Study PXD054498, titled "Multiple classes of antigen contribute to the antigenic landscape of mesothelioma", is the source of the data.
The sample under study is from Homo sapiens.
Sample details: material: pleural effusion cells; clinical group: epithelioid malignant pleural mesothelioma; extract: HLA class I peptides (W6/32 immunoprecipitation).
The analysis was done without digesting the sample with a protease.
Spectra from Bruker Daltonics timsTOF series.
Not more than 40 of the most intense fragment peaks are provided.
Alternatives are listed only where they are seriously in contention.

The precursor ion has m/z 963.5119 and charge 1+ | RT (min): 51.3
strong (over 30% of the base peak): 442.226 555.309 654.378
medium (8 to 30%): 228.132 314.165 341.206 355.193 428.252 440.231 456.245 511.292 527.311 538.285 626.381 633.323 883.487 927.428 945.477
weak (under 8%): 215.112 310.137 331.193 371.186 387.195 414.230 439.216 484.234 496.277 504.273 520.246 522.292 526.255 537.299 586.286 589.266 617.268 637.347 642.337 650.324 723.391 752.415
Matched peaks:
310.137 y3+ +SGF
522.292 y5+ +IV
314.165 b3+ +DVV
442.226 b4+ +Q
555.309 b5+ +I
654.378 b6+ +V
504.273 y5-H2O+
633.323 y6-NH3+
537.299 b5-H2O+
538.285 b5-NH3+
637.347 b6-NH3+
723.391 b7-H2O+
414.230 a4+
527.311 a5+
626.381 a6+
228.132 VQ internal
428.252 QIVS internal
Suggested sequence: DVVQIVSGF
P(correct): 99%
PTMs: none
Chemical formula: C44H70N10O14
Precursor error: -2.8 ppm
Cleavages seen: 4 of 8
Precursor neutral mass: 962.505 Da